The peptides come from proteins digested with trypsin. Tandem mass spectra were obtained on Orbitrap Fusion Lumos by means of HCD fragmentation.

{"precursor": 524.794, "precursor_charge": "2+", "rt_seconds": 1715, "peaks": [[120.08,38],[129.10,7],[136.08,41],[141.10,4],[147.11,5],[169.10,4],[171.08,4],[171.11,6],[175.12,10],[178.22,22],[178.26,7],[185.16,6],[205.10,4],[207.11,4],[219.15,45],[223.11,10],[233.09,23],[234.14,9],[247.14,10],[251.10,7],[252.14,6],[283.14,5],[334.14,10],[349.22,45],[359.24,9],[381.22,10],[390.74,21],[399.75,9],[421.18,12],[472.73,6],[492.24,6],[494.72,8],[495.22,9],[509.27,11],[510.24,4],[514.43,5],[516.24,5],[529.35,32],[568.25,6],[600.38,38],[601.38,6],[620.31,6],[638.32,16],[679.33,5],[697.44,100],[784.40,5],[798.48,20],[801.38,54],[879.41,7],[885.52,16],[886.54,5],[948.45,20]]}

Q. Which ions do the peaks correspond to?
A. 175.12 y1, 359.24 y3, 529.35 y5, 600.38 y6, 697.44 y7, 349.22 y7^2, 798.48 y8, 399.75 y8^2, 885.52 y9, 251.10 b2, 390.74 y8-18^2, 233.09 b2-18, 334.14 b3-18, 223.11 a2, 136.08 imm(Y)

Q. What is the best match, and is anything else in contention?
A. YSTPAGIALR, probability 0.99

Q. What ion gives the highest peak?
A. The ion y7 gives the peak at m/z 697.44; it corresponds to the last 7 residues (PAGIALR), charge 1+.

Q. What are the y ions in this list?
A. y1, y3, y5, y6, y7, y8 and y9.

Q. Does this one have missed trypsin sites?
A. Zero missed sites.